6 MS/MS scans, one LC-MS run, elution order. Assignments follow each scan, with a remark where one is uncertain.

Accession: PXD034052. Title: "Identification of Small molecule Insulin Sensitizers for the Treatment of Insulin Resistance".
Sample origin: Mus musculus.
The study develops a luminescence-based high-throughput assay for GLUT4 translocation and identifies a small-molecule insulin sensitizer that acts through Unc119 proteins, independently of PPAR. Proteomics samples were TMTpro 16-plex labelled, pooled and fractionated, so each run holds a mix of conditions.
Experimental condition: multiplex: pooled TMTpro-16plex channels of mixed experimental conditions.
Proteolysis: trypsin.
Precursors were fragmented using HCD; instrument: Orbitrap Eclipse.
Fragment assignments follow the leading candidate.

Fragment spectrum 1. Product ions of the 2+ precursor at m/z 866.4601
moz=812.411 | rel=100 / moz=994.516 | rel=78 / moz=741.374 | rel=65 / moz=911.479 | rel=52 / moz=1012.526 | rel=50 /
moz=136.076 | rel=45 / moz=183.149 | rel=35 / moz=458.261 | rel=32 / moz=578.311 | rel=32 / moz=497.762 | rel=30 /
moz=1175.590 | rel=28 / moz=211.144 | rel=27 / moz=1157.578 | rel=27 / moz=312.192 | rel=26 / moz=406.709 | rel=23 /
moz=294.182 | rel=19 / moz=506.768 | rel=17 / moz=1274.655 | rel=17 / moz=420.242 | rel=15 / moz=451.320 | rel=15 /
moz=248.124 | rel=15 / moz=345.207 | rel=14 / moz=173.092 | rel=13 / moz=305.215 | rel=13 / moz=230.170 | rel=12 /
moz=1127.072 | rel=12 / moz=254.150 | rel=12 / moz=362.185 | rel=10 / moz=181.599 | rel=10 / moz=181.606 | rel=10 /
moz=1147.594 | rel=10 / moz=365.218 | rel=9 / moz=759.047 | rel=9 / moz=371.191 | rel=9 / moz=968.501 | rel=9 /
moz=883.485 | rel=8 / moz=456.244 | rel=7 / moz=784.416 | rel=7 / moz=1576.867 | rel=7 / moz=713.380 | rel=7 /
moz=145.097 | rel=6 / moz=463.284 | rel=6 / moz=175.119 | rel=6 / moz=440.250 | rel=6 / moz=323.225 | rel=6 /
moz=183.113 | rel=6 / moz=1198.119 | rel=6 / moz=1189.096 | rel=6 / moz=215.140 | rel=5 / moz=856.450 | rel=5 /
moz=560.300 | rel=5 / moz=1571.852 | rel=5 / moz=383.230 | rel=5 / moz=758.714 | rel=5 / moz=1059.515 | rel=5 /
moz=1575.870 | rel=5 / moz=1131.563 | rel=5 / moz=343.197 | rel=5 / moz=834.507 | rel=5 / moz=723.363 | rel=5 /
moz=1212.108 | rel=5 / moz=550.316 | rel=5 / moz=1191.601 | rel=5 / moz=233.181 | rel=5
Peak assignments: 248.12 is y_3 +TAG | 458.26 is y_5 +PL | 420.24 is b_1 +[TMTpro]-D | 578.31 is b_3 +GT | 741.37 is b_4 +Y | 812.41 is b_5 +A | 911.48 is b_6 +V | 1012.53 is b_7 +T | 1175.59 is b_8 +Y | 1274.66 is b_9 +V | 343.20 is y_4-H2O | 440.25 is y_5-H2O | 560.30 is b_3-H2O | 723.36 is b_4-H2O | 994.52 is b_7-H2O | 1157.58 is b_8-H2O | 550.32 is a_3 | 713.38 is a_4 | 784.42 is a_5 | 883.49 is a_6 | 1147.59 is a_8 | 145.10 is internal-TA-CO | 173.09 is internal-TA | 183.15 is internal-PL-CO | 211.14 is internal-PL | 215.14 is internal-LT | 294.18 is internal-PLT-H2O | 312.19 is internal-PLT | 383.23 is internal-PLTA | 136.08 is Imm-Y | 305.22 is intact tag
Potential peptides:
1. [TMTpro]-DGTYAVTYVPLTAG	almost certain
Calculated mass: 1730.9052 Da | Mass error: +0.3 ppm | Explained intensity: 72% | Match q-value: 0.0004 | Protein's organism: Mus musculus | Peptide ends: one end was not made by the enzyme | Residues whose order the peaks leave open: G2-T3, P10-L11, T12-G14

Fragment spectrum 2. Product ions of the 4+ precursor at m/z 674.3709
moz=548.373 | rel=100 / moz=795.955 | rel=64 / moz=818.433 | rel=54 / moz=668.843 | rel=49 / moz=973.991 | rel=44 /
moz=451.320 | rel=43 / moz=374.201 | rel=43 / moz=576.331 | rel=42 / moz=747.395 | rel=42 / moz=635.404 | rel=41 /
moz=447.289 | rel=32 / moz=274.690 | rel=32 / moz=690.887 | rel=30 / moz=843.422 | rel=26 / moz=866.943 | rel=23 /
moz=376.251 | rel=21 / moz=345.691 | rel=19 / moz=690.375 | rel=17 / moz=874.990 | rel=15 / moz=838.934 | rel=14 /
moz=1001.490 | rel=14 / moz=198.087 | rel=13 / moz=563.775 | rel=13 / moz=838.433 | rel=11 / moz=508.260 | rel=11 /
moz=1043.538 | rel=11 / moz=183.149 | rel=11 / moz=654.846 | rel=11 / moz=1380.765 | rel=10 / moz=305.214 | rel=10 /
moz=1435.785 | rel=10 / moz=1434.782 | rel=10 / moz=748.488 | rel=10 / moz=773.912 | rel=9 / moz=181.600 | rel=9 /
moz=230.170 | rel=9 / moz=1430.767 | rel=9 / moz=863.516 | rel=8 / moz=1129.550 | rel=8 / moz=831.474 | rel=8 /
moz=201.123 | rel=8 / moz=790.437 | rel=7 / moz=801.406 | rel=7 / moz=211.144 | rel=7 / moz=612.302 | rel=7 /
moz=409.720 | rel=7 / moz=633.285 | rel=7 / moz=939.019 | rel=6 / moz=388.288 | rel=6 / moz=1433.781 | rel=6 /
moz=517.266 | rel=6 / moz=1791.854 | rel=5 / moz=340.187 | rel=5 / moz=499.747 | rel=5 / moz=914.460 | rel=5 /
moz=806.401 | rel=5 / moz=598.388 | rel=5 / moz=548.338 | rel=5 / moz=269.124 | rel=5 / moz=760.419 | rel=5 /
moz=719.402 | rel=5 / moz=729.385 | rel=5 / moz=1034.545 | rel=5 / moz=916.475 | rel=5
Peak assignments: 451.32 is y_1 +K[TMTpro] | 548.37 is y_2 +P | 274.69 is y_2 2+ | 635.40 is y_3 +S | 748.49 is y_4 +I | 863.52 is y_5 +D | 1380.77 is y_10 | 690.89 is y_10 2+ | 795.96 is y_12 2+ +PL | 831.47 is y_13 2+ +A | 874.99 is y_14 2+ +S | 939.02 is y_15 2+ +Q | 376.25 is b_1 +[TMTpro]-A | 447.29 is b_2 +A | 576.33 is b_3 +E | 690.38 is b_4 +N | 747.40 is b_5 +G | 818.43 is b_6 +A | 729.39 is b_5-H2O | 801.41 is b_6-NH3 | 548.34 is a_3 | 719.40 is a_5 | 790.44 is a_6 | 183.15 is internal-PL-CO | 201.12 is internal-IS | 211.14 is internal-PL | 633.29 is internal-PLE[Cation:Na]GVD | 305.21 is intact tag
Potential peptides:
1. [TMTpro]-AAENGAQSAPLPLEGVDISPK[TMTpro] with a sodium ion in place of a proton (+21.982 Da) (unlocalised)	highly likely
Protein's organism: Mus musculus

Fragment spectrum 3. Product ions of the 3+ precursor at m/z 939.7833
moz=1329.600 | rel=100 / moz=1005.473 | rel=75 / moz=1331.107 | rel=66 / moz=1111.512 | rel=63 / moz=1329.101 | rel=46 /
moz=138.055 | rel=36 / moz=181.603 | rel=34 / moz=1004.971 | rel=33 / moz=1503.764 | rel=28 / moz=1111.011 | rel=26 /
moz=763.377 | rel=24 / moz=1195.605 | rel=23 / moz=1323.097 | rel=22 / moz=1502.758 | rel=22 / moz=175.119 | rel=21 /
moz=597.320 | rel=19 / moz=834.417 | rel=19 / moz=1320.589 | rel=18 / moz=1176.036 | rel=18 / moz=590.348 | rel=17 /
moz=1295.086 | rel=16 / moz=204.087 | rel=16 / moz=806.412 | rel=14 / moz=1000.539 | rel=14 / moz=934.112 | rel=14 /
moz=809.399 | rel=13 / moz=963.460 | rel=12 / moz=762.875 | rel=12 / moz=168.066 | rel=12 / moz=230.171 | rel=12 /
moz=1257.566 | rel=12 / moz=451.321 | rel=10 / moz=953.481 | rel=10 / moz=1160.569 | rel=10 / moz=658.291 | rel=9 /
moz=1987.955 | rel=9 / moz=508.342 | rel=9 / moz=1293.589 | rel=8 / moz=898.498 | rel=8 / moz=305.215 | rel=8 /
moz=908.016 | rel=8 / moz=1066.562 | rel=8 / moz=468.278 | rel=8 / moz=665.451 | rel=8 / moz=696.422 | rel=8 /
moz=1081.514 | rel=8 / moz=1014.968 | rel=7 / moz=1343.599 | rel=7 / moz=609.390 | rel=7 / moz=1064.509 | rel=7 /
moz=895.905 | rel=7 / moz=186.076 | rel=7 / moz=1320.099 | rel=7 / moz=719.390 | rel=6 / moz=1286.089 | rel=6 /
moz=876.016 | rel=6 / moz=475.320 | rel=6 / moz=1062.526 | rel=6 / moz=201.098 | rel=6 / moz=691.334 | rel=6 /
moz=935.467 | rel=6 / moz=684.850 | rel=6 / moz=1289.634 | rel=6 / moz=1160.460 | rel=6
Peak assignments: 175.12 is y_1 +R | 691.33 is y_5 | 1000.54 is y_8 +PIV | 1160.57 is y_9 +C[Carbamidomethyl] | 1502.76 is y_12 +TLQ | 1004.97 is y_17 2+ | 1111.01 is y_19 2+ +PD | 468.28 is b_1 +[TMTpro]-Y | 597.32 is b_2 +E | 809.40 is b_4 +PD | 1081.51 is b_7 +SAN | 201.10 is y_3-NH3 2+ | 934.11 is precursor-NH3 3+ | 305.22 is intact tag | 1005.47 is y_17 2+ isotope | 1111.51 is y_19 2+ isotope | 1503.76 is y_12 isotope
Potential peptides:
1. [TMTpro]-YEPDSANPDTLQC[Carbamidomethyl]PIVLC[Carbamidomethyl]GWR plus a sodium ion in place of a proton (+21.982 Da), site not determined	about even

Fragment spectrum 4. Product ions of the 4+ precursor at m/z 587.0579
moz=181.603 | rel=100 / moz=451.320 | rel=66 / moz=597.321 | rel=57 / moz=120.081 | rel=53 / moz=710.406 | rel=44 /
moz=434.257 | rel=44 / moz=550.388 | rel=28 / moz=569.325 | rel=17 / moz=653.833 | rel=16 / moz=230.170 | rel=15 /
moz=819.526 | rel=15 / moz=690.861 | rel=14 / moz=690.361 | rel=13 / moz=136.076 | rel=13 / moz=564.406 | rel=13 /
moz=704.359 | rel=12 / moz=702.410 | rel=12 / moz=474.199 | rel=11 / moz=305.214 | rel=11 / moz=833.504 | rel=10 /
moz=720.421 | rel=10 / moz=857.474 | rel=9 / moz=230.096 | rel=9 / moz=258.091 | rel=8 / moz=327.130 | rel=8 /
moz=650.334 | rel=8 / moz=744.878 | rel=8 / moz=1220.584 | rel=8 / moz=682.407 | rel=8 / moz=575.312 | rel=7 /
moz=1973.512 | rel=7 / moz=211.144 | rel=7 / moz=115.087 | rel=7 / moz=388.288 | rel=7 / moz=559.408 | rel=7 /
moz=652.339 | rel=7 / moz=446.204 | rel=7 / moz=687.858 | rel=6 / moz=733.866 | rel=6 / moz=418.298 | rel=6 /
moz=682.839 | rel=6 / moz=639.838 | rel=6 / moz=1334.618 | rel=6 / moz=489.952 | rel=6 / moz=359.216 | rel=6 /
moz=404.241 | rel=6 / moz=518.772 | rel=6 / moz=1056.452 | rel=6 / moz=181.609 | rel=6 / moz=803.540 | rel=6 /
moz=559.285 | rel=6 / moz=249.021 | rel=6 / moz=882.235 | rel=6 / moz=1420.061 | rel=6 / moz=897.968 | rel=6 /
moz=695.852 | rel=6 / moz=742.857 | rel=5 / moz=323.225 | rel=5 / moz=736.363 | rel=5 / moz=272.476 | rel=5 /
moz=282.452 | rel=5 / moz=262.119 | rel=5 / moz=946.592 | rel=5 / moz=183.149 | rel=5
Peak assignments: 451.32 is y_1 +K[TMTpro] | 550.39 is y_2 +V | 404.24 is y_4 2+ +PC[Carbamidomethyl] | 652.34 is y_8 2+ | 687.86 is y_9 2+ +A | 744.88 is y_10 2+ +N | 434.26 is b_1 +[TMTpro]-E | 597.32 is b_2 +Y | 710.41 is b_3 +L | 857.47 is b_4 +F | 736.36 is y_10-NH3 2+ | 569.33 is a_2 | 682.41 is a_3 | 230.10 is internal-PC[Carbamidomethyl]-CO | 258.09 is internal-PC[Carbamidomethyl] | 262.12 is internal-FN | 120.08 is Imm-F | 136.08 is Imm-Y | 305.21 is intact tag
Potential peptides:
1. [TMTpro]-EYLFNAIETMPC[Carbamidomethyl]VK[TMTpro] and a sodium ion in place of a proton (+21.982 Da), position not fixed by the fragments	highly likely
Protein's organism: Mus musculus

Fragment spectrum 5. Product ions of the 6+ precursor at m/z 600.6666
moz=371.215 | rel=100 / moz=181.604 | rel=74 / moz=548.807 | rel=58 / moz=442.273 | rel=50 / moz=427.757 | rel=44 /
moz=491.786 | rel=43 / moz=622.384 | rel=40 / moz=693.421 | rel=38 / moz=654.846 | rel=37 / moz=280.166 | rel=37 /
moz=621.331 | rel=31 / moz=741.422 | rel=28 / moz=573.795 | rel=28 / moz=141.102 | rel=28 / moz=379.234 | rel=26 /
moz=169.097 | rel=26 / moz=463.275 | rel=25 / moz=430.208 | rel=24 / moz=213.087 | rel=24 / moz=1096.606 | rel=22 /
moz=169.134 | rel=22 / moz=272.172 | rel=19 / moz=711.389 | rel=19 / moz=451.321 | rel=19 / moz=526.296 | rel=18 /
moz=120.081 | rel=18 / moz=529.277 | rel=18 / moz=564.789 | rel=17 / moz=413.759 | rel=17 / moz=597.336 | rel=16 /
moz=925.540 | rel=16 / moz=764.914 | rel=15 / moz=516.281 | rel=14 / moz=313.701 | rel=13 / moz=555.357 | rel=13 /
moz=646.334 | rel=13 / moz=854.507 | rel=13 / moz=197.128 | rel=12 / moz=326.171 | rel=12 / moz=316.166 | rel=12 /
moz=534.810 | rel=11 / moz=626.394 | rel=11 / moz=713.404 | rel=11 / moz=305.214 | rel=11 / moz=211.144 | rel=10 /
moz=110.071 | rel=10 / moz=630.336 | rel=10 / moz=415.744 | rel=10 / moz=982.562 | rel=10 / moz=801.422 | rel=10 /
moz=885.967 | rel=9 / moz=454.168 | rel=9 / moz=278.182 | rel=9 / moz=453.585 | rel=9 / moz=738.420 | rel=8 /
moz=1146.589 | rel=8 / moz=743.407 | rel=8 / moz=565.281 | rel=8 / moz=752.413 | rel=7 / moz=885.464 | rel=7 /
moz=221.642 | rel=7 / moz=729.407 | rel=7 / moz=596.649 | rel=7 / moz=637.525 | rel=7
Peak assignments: 451.32 is y_1 +K[TMTpro] | 622.38 is y_3 +GN | 693.42 is y_4 +A | 415.74 is y_5 2+ +H | 516.28 is y_8 2+ +GGS | 564.79 is y_9 2+ +N[Ammonia-loss] | 621.33 is y_10 2+ +I | 801.42 is y_13 2+ +FNV | 885.46 is y_15 2+ +PA | 442.27 is b_1 +[TMTpro]-H | 221.64 is b_1 2+ | 555.36 is b_2 +I | 278.18 is b_2 2+ | 626.39 is b_3 +A | 313.70 is b_3 2+ | 741.42 is b_4 +D | 371.22 is b_4 2+ | 854.51 is b_5 +L | 427.76 is b_5 2+ | 925.54 is b_6 +A | 463.28 is b_6 2+ | 982.56 is b_7 +G | 491.79 is b_7 2+ | 1096.61 is b_8 +N | 548.81 is b_8 2+ | 597.34 is b_9 2+ +P | 654.85 is b_10 2+ +D | 711.39 is b_11 2+ +L | 646.33 is b_10-NH3 2+ | 752.41 is b_12-NH3 2+ | 141.10 is internal-PA-CO | 169.10 is internal-PA | 169.13 is internal-PV-CO | 197.13 is internal-PV | 211.14 is internal-LP | 213.09 is internal-PD | 316.17 is internal-PAF | 326.17 is internal-PDL | 430.21 is internal-PAFN | 529.28 is internal-PAFNV | 110.07 is Imm-H | 120.08 is Imm-F | 305.21 is intact tag | 885.97 is y_15 2+ isotope
Potential peptides:
1. [TMTpro]-HIADLAGNPDLVLPVPAFNVIN[Ammonia-loss]GGSHAGNK[TMTpro]	more likely than not

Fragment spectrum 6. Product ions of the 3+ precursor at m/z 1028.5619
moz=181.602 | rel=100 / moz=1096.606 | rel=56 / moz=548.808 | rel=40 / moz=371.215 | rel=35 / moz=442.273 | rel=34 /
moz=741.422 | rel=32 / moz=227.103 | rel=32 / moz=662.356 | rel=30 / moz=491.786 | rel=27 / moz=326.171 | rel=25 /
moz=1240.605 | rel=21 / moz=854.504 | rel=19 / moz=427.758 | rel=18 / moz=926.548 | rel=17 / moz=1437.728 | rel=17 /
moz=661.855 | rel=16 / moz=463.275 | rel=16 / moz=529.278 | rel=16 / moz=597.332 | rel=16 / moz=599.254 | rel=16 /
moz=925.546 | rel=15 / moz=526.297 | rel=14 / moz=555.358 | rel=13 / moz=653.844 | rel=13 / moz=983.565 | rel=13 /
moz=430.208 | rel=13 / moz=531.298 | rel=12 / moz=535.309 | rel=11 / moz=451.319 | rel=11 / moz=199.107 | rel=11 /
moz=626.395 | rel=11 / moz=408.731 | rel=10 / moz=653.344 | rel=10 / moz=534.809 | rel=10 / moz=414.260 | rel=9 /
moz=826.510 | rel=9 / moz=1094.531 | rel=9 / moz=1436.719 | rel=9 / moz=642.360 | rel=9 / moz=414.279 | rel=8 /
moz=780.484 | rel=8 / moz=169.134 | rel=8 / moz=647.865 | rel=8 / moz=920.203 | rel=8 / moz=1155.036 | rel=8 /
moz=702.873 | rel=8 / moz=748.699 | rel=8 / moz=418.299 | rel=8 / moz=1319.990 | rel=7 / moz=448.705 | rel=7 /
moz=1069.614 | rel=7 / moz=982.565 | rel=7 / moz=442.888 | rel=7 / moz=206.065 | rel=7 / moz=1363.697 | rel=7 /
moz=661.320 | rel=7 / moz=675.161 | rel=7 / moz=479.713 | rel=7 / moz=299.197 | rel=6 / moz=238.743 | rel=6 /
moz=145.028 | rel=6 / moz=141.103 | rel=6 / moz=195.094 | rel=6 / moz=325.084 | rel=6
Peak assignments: 599.25 is y_7 | 1240.61 is y_13 | 1436.72 is y_15 +PV | 442.27 is b_1 +[TMTpro]-H | 555.36 is b_2 +I | 626.40 is b_3 +A | 741.42 is b_4 +D | 371.22 is b_4 2+ | 854.50 is b_5 +L | 427.76 is b_5 2+ | 925.55 is b_6 +A | 463.28 is b_6 2+ | 982.57 is b_7 +G | 491.79 is b_7 2+ | 1096.61 is b_8 +N | 548.81 is b_8 2+ | 597.33 is b_9 2+ +P | 661.86 is b_10 2+ +E | 653.34 is b_10-NH3 2+ | 702.87 is b_11-NH3 2+ | 414.28 is a_1 | 826.51 is a_5 | 199.11 is internal-PE-CO | 227.10 is internal-PE | 326.17 is internal-PEV | 430.21 is internal-PAFN | 529.28 is internal-PAFNV | 642.36 is internal-PAFNVI | 653.84 is b_10-NH3 2+ isotope | 926.55 is b_6 isotope
Potential peptides:
1. [TMTpro]-HIADLAGNPEVILPVPAFNVINGGSHAG	highly likely
Calculated mass: 3082.6525 Da | Mass error: +3.7 ppm | Explained intensity: 59% | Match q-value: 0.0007 | Peptide ends: one end was not made by the enzyme | Residues whose order the peaks leave open: V11-L13, P14-V15, P16-I21, N22-G28